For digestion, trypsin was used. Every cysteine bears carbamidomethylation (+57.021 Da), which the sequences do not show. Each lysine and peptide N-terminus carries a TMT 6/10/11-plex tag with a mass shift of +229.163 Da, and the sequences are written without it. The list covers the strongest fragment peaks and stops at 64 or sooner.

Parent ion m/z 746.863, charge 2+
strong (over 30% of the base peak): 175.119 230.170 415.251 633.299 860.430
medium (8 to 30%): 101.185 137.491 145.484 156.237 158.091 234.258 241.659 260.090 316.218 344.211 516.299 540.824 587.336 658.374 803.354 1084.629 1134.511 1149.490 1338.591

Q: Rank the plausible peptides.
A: NATAASDANTGDR
Assignment confidence: 99%

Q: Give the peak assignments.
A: {"y1-NH3+": 158.091, "y1+": 175.119, "tag ion": 230.170, "a1+": 316.218, "b1+": 344.211, "b2+": 415.251, "b3+": 516.299, "b4+": 587.336, "y6+": 633.299, "b5+": 658.374, "b7+": 860.430}